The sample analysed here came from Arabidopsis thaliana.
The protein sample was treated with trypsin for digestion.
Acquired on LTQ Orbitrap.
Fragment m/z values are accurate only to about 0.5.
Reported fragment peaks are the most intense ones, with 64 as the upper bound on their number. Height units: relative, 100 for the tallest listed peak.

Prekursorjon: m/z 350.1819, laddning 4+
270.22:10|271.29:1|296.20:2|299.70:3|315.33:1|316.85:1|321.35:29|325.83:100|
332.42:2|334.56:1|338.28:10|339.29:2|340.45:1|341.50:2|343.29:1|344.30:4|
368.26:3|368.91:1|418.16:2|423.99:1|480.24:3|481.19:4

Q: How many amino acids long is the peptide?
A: Residues: 11.

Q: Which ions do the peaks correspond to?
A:
ion	m/z
b2	270.22
y8^3	321.35
p-H3PO4^4	325.83
y6^2	368.26
y8^2	481.19

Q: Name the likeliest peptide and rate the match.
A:
1. RLS(ph)PEHPPTRK - 95%

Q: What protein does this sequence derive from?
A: E3 ubiquitin ligase PQT3-like (At5g47430, B9DFV2), residues 685 to 695; number of other genes with the same peptide: 1.

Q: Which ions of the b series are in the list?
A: b2.

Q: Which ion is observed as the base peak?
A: The peak at m/z 325.83 is assigned to p-H3PO4^4, which represents the whole peptide after loss of phosphoric acid.